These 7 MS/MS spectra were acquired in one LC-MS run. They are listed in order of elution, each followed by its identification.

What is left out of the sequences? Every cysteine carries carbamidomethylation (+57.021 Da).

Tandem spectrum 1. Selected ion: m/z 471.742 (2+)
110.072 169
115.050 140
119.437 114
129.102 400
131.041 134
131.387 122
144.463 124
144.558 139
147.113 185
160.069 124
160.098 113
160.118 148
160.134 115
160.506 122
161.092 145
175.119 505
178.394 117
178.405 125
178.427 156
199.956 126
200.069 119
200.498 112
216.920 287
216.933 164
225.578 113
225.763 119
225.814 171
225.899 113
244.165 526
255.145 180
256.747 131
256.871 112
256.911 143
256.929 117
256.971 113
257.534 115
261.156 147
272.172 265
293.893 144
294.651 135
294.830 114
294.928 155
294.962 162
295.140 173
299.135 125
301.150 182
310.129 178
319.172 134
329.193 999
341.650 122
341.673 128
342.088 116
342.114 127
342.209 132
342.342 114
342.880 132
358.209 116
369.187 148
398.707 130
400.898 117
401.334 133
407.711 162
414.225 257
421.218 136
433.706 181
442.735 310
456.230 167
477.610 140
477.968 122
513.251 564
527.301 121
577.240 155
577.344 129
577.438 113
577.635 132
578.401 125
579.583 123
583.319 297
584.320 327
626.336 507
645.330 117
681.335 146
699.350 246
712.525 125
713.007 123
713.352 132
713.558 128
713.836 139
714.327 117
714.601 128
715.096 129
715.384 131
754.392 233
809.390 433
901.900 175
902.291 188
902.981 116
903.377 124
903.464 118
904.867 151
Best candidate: TSQLGHGSR (confidence 99%)
Stretches of unproven order: none
What each peak is:
175.12,y1 +R
319.17,y3 +GS
456.23,y4 +H
513.25,y5 +G
626.34,y6 +L
754.39,y7 +Q
421.22,y8^2 +S
681.34,b7
369.19,y7-17^2
299.14,b3-18
161.09,a2
110.07,H immonium

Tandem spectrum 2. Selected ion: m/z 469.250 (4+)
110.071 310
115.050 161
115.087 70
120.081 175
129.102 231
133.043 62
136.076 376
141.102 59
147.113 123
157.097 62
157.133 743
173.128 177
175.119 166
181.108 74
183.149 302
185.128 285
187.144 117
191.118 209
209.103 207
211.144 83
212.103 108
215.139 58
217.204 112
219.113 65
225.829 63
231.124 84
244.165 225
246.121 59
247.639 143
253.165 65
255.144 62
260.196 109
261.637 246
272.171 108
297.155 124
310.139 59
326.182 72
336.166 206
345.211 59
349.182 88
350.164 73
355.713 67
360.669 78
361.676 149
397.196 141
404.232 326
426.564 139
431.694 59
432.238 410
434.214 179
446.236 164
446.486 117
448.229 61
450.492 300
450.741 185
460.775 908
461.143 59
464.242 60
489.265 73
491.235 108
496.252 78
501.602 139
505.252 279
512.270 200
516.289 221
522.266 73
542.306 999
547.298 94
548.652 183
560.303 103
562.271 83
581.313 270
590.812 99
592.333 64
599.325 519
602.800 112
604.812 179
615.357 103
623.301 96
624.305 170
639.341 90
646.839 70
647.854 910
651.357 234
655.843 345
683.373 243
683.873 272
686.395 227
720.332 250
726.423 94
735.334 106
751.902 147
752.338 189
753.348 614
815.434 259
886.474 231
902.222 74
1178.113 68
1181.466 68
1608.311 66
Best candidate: EK(+114.04)HAPNYIRPPNAPR (confidence 99%)
Stretches of unproven order: E1-K2, P10-A13
What each peak is:
175.12,y1 +R
272.17,y2 +P
651.36,y6
326.18,y6^2
404.23,y7^2 +R
460.78,y8^2 +I
542.31,y9^2 +Y
599.33,y10^2 +N
647.85,y11^2 +P
432.24,y11^3
683.37,y12^2 +A
751.90,y13^2 +H
501.60,y13^3
255.14,y2-17
590.81,y10-17^2
639.34,y11-17^2
491.24,b3-18
246.12,b3-18^2
562.27,b4-18
547.30,internal-NYIR
110.07,H immonium
136.08,Y immonium
683.87,y12^2 isotope

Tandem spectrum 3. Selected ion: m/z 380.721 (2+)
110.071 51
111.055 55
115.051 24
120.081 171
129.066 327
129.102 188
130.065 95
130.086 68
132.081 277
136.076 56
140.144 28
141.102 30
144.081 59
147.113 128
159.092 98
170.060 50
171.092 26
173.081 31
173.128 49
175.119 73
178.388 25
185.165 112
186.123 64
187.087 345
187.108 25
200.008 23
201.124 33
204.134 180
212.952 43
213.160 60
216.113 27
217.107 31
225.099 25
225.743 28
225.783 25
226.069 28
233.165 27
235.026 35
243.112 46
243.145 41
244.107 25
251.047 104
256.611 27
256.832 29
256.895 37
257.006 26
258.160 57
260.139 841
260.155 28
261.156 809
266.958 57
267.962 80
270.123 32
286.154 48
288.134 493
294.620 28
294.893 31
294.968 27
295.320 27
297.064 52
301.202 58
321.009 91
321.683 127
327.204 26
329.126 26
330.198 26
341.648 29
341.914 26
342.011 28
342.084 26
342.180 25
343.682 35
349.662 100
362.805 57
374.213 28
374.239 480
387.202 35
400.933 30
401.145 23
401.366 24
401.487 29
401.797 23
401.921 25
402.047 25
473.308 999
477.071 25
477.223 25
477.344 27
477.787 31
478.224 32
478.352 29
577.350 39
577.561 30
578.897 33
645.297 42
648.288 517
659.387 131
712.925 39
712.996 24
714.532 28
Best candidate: TWVIGGK (confidence 99%)
Stretches of unproven order: none
What each peak is:
147.11,y1 +K
204.13,y2 +G
261.16,y3 +G
374.24,y4 +I
473.31,y5 +V
659.39,y6 +W
330.20,y6^2
288.13,b2 +TW
387.20,b3 +V
129.10,y1-18
130.09,y1-17
186.12,y2-18
187.11,y2-17
243.15,y3-18
321.68,y6-17^2
270.12,b2-18
260.14,a2
115.05,internal-GG
185.17,internal-VI-28
213.16,internal-VI
258.16,internal-WV-28
286.15,internal-WV
327.20,internal-VIGG
159.09,W immonium

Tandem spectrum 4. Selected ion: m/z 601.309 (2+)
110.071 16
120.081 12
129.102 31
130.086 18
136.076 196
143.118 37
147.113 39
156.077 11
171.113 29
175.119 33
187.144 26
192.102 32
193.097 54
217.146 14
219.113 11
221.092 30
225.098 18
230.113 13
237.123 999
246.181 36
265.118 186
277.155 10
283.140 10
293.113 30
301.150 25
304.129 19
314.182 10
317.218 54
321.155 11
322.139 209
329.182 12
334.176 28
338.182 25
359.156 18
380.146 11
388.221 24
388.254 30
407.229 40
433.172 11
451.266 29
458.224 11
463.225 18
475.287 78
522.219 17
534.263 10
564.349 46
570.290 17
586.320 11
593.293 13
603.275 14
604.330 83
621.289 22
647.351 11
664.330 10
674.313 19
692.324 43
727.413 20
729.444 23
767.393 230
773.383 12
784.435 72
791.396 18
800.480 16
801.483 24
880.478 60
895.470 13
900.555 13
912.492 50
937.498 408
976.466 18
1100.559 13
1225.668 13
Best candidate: TYGLYESAAVK (confidence 99%)
Stretches of unproven order: none
What each peak is:
147.11,y1 +K
246.18,y2 +V
317.22,y3 +A
388.25,y4 +A
475.29,y5 +S
604.33,y6 +E
767.39,y7 +Y
880.48,y8 +L
937.50,y9 +G
1100.56,y10 +Y
265.12,b2 +TY
322.14,b3 +G
129.10,y1-18
130.09,y1-17
586.32,y6-18
304.13,b3-18
237.12,a2
143.12,internal-GL-28
171.11,internal-GL
193.10,internal-YG-28
221.09,internal-YG
230.11,internal-SAA
277.16,internal-LY
293.11,internal-YE
329.18,internal-SAAV
334.18,internal-YGL
359.16,internal-ESAA
380.15,internal-YES
136.08,Y immonium

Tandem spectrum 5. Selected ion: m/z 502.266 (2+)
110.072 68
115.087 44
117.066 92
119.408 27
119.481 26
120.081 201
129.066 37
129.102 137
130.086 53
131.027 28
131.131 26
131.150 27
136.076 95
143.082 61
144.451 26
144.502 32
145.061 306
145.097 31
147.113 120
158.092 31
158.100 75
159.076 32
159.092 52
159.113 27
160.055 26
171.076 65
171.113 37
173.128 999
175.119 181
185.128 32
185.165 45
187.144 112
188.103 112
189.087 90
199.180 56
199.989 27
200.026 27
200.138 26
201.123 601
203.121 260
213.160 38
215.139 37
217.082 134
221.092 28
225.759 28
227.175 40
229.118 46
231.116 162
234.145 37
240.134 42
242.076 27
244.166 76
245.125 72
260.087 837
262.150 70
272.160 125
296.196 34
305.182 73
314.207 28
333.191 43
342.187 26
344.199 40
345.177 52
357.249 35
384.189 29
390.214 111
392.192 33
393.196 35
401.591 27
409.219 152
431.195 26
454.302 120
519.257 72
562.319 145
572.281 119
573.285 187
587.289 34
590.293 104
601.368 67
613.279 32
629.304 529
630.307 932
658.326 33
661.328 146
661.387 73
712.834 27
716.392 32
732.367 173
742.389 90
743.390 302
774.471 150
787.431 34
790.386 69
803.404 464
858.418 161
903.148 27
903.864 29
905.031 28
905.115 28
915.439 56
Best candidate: SLAAAAEGWK (confidence 99%)
Stretches of unproven order: S1-L2
What each peak is:
147.11,y1 +K
333.19,y2 +W
390.21,y3 +G
519.26,y4 +E
590.29,y5 +A
661.33,y6 +A
732.37,y7 +A
803.40,y8 +A
201.12,b2 +SL
272.16,b3 +A
129.10,y1-18
130.09,y1-17
572.28,y5-18
393.20,y8-18^2
173.13,a2
244.17,a3
159.09,W immonium
Likely co-fragmented peptide: SGDLGYFSR, 2+, precursor 501.24. Ions: b2 145.06, y1 175.12, b3 260.09, y2 262.15, y3 409.22, y5 629.30, y6 742.39

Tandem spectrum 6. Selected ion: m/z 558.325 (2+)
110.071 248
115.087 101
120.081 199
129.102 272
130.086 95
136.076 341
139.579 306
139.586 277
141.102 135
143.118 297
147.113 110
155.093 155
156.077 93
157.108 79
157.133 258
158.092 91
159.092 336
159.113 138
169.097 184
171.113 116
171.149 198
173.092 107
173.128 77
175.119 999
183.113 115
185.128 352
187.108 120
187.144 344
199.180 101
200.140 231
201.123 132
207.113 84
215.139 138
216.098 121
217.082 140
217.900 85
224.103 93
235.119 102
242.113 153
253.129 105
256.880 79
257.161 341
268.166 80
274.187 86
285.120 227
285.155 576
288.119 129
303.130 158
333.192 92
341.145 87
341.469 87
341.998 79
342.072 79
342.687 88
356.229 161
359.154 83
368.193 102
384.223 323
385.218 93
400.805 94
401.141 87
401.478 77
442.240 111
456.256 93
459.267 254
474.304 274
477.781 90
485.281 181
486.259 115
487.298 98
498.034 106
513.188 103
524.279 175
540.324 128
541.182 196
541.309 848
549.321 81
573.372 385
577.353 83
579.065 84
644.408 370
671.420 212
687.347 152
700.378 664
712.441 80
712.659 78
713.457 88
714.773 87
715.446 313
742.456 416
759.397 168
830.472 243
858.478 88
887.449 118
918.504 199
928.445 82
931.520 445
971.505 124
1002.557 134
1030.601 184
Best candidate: LATDAAVSVLR (confidence 98%)
Stretches of unproven order: S8-L10
What each peak is:
175.12,y1 +R
474.30,y4 +SVL
573.37,y5 +V
644.41,y6 +A
715.45,y7 +A
830.47,y8 +D
931.52,y9 +T
1002.56,y10 +A
185.13,b2 +LA
157.11,y1-18
158.09,y1-17
268.17,b3-18
157.13,a2
549.32,prec-18^2
288.12,internal-ATD
359.15,internal-ATDA

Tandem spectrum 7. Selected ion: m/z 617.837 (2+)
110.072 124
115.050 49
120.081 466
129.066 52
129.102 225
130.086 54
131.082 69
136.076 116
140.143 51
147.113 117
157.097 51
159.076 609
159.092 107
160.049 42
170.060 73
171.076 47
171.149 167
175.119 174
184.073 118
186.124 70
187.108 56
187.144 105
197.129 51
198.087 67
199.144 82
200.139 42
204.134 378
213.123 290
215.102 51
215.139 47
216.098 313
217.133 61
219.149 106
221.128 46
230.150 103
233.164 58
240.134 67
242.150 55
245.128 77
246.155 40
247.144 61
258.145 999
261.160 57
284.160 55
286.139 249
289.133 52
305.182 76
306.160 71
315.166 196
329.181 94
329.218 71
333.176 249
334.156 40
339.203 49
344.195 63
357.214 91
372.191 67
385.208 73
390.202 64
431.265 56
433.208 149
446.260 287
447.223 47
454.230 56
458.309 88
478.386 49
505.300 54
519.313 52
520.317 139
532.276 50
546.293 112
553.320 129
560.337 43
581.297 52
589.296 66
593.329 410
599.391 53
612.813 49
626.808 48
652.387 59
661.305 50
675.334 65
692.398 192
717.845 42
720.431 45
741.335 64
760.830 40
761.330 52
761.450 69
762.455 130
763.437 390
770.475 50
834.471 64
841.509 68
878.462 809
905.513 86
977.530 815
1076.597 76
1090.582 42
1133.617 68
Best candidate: TGVVDAVFLEGK (confidence 99%)
Stretches of unproven order: none
What each peak is:
147.11,y1 +K
204.13,y2 +G
333.18,y3 +E
446.26,y4 +L
593.33,y5 +F
692.40,y6 +V
763.44,y7 +A
878.46,y8 +D
977.53,y9 +V
1076.60,y10 +V
1133.62,y11 +G
159.08,b2 +TG
258.15,b3 +V
357.21,b4 +V
129.10,y1-18
130.09,y1-17
186.12,y2-18
187.11,y2-17
315.17,y3-18
240.13,b3-18
339.20,b4-18
454.23,b5-18
131.08,a2
230.15,a3
329.22,a4
157.10,internal-GV
171.15,internal-VV-28
199.14,internal-VV
215.10,internal-VD
219.15,internal-VF-28
233.16,internal-FL-28
247.14,internal-VF
261.16,internal-FL
286.14,internal-VDA
372.19,internal-FLE-18
385.21,internal-VVDA
390.20,internal-FLE
431.27,internal-AVFL
433.21,internal-DAVF
447.22,internal-FLEG
120.08,F immonium

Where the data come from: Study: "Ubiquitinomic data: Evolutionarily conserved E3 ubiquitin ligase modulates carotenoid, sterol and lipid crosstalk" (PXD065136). Source organism: Phaffia rhodozyma. Proteins were extracted from 12 h cultures in urea buffer, alkylated with iodoacetamide, digested with trypsin and desalted on C18. K-ε-GG peptides were enriched by antibody. Analysis used nanoLC C18 on a Q Exactive HF-X in positive mode, DDA top20 with HCD. Conditions of this sample: strain: CBS 6938; material: cells; time: 12 h culture; extract: K-ε-GG ubiquitin remnant peptide enrichment. enzyme=trypsin. The instrument was Q Exactive HF-X, and the fragmentation method was HCD.